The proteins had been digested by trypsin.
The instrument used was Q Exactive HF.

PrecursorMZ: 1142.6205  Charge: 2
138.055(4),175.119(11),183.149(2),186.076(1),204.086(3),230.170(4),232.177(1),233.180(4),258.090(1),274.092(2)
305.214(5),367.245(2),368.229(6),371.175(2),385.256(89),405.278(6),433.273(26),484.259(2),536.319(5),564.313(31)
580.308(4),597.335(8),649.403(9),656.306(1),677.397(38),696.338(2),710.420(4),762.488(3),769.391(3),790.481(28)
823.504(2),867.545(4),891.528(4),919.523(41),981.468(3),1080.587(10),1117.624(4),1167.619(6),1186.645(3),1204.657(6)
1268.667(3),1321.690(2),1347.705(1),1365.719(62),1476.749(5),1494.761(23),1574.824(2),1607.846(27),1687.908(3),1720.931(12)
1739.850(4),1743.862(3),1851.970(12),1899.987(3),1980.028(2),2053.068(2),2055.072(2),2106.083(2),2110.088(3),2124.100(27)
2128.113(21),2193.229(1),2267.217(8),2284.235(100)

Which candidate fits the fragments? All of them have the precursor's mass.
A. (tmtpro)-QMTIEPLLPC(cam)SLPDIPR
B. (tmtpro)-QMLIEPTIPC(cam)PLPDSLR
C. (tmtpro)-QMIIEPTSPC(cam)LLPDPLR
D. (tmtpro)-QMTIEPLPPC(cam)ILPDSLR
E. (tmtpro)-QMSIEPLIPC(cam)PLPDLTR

Candidate C.

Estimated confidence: 99%
Identified fragments: y(1) at 175.119, PC(cam) internal at 258.090, intact tag at 305.214, y(3)-H2O at 367.245, y(3)-NH3 at 368.229, PC(cam)L internal at 371.175, y(3) at 385.256, a(1) at 405.278, b(1) at 433.273, PC(cam)LL internal at 484.259, a(2) at 536.319, b(2) at 564.313, y(5)-NH3 at 580.308, y(5) at 597.335, a(3) at 649.403, PTSPC(cam)L internal at 656.306, b(3) at 677.397, PC(cam)LLPD internal at 696.338, y(6) at 710.420, a(4) at 762.488, b(4) at 790.481, y(7) at 823.504, a(5) at 891.528, b(5) at 919.523, y(9) at 1080.587, b(7) at 1117.624, y(10) at 1167.619, b(8)-H2O at 1186.645, b(8) at 1204.657, y(11) at 1268.667, y(12)-H2O at 1347.705, y(12) at 1365.719, y(13)-H2O at 1476.749, y(13) at 1494.761, b(11) at 1574.824, y(14) at 1607.846, b(12) at 1687.908, y(15) at 1720.931, y(16) at 1851.970, b(14) at 1899.987, b(15)-NH3 at 1980.028, precursor at 2284.235